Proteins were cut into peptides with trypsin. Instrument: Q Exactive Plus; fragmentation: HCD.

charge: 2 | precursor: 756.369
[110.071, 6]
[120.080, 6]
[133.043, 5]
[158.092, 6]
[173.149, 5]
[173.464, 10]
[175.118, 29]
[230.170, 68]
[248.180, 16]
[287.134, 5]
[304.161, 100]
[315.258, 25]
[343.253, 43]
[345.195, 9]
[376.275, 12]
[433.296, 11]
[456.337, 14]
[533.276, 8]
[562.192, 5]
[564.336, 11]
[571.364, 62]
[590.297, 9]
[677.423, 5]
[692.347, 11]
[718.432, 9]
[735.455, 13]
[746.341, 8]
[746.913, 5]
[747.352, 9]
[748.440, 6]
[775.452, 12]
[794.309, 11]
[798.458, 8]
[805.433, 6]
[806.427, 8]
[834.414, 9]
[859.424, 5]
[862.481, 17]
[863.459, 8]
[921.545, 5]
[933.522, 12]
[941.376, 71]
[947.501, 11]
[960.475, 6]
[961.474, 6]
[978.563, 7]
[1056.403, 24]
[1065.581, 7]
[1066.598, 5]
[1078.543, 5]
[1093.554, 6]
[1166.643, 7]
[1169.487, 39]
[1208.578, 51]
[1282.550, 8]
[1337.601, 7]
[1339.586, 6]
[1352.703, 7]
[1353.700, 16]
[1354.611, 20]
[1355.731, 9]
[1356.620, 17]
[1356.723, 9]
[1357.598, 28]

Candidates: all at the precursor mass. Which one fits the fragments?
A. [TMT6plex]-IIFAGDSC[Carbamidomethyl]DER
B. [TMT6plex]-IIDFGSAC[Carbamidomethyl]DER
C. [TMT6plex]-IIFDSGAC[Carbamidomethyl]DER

Candidate B.

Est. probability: 99%
Explained peaks: y1 +R at 175.12, y2 +E at 304.16, y7 at 794.31, y8 +F at 941.38, y9 +D at 1056.40, y10 +I at 1169.49, b1 +[TMT6plex]-I at 343.25, b2 +I at 456.34, b3 +D at 571.36, b4 +F at 718.43, b5 +G at 775.45, b6 +S at 862.48, b7 +A at 933.52, b8 +C[Carbamidomethyl] at 1093.55, b9 +D at 1208.58, y1-17 at 158.09, y2-17 at 287.13, y4-17 at 562.19, a1 at 315.26, immonium F at 120.08, immonium C(cam) at 133.04, whole tag at 230.17
Probable second peptide in the scan: [TMT6plex]-DTSGPFLMGK[TMT6plex], charge 2, m/z 755.92; its peaks: y1 at 376.28, y2 at 433.30, b3 at 533.28, y3 at 564.34, b4 at 590.30, y4 at 677.42, b6 at 834.41, y6 at 921.55, b7 at 947.50, y7 at 978.56, b8 at 1078.54, y9 at 1166.64